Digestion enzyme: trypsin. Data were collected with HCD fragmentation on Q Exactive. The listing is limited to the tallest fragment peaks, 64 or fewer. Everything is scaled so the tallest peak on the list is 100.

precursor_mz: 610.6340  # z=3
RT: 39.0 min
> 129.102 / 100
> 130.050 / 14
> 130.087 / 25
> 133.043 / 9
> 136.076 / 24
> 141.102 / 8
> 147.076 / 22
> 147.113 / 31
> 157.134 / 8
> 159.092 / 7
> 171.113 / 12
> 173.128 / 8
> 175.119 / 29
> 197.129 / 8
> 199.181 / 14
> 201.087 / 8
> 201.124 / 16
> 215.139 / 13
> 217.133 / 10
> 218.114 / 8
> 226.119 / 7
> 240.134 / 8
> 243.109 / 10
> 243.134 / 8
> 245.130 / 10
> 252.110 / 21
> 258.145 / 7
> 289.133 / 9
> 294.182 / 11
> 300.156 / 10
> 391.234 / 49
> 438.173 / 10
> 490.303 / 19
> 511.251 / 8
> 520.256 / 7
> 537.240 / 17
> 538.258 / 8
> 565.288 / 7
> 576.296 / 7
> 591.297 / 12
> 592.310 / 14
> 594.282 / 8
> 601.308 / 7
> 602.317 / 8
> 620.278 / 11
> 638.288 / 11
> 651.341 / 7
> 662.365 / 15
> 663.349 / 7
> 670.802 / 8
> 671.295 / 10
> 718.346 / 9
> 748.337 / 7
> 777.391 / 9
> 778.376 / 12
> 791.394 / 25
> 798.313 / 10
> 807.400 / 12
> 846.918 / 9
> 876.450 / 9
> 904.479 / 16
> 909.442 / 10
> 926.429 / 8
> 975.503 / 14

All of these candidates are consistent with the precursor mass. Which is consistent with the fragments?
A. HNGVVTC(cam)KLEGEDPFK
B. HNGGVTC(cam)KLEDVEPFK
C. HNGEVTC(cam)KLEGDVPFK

C.

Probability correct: 0.99
Identified fragments:
| m/z | ion |
|---|---|
| 147.11 | y1 +K |
| 294.18 | y2 +F |
| 391.23 | y3 +P |
| 490.30 | y4 +V |
| 791.39 | y7 +EGD |
| 904.48 | y8 +L |
| 846.92 | y15^2 |
| 252.11 | b2 +HN |
| 438.17 | b4 +GE |
| 537.24 | b5 +V |
| 638.29 | b6 +T |
| 520.26 | b9^2 +C(cam)KL |
| 670.80 | b12^2 +EGD |
| 129.10 | y1-H2O |
| 130.09 | y1-NH3 |
| 620.28 | b6-H2O |
| 511.25 | b9-H2O^2 |
| 300.16 | LEG internal |
| 133.04 | immonium C(cam) |